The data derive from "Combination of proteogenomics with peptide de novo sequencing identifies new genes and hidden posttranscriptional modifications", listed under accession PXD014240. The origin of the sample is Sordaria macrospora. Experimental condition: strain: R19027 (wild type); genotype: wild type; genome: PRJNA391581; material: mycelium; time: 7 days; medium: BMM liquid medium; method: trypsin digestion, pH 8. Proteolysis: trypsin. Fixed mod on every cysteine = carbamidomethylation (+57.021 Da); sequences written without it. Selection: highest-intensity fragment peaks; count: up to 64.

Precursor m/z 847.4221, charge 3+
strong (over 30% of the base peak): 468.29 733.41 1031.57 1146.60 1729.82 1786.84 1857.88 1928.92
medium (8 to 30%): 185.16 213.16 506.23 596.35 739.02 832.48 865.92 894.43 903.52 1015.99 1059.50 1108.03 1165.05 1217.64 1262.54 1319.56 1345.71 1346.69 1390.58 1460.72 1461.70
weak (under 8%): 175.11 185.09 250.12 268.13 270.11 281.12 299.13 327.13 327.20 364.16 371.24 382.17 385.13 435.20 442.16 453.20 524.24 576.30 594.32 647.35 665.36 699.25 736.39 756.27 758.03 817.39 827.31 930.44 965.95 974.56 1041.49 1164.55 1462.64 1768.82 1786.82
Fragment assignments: 371.24: y3 | 468.29: y4 | 596.35: y5 | 733.41: y6 | 832.48: y7 | 903.52: y8 | 974.56: y9 | 1031.57: y10 | 1146.60: y11 | 1217.64: y12 | 1345.71: y14 | 1460.72: y15 | 1729.82: y18 | 1786.84: y19 | 1857.88: y20 | 1928.92: y21 | 1164.55: y26^2 | 213.16: b2 | 327.20: b4 | 594.32: b7-18 | 665.36: b8-18 | 736.39: b9-18 | 185.16: a2 | 185.09: int. PS | 270.11: int. PGD | 299.13: int. GGPS | 327.13: int. GPGD | 385.13: int. PGDD | 442.16: int. PGDDG
Call: VLGGPSTAAGPGDDGAADGAAVHQPPVR (confidence 0.99)
PTMs: none; Molecular formula: C107H170N34O38; Explained intensity: 73%; Backbone bonds with an ion: 18 of 27; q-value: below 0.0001; Taxon: Sordaria macrospora; Measured neutral mass: 2539.244 Da; Stretches of unproven order: V1-L2, P5-T7, P11-D13, G15-A16, P26-R28